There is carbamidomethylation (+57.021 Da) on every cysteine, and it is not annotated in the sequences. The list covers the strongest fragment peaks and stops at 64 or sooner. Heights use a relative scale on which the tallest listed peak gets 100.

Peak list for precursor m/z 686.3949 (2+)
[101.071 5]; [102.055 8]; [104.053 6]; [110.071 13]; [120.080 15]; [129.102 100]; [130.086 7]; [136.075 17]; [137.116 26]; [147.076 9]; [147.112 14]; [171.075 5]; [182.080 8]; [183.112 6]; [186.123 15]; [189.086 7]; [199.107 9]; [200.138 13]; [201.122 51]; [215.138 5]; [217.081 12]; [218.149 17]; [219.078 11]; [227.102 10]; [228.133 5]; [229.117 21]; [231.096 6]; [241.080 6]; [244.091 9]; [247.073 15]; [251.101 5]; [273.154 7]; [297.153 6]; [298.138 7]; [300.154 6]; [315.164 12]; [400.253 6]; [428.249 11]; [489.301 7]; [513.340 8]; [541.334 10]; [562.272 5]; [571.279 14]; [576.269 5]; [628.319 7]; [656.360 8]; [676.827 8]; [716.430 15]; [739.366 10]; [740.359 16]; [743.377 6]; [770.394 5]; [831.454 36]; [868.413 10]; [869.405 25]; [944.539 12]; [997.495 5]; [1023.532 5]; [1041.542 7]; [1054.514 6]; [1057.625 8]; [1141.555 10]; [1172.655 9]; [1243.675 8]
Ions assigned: {"y1-H2O": 129.10, "y2-NH3": 201.12, "y8": 831.45, "y2": 218.15, "y7": 716.43, "y1": 147.11, "b2": 200.14, "b3": 315.16, "y9": 944.54, "b4": 428.25, "b5": 541.33, "y11": 1172.66, "y10": 1057.63, "y12": 1243.68, "a5": 513.34, "b6": 656.36, "y5": 489.30, "y1-NH3": 130.09, "b3-NH3": 298.14, "b10": 1041.54, "a4": 400.25, "b2-NH3": 183.11, "b3-H2O": 297.15, "ADL internal": 300.15, "b10-H2O": 1023.53, "b7": 770.39}
Proposed peptides:
1. KADLIN[+0.9840]NLGTIAK, near certain
PTMs: deamidation on N6; Calculated mass: 1370.7769 Da; Share of listed intensity explained: 50%; Bond coverage: 11 of 12; Observed mass: 1370.775 Da; Residues the ladder does not order: G9-T10

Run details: Derived from Homo sapiens. The sample: material: cell lysate; method: SILAC, Q Exactive; silac pair: MCF-10A vs MCF-7. The data were collected using HCD fragmentation.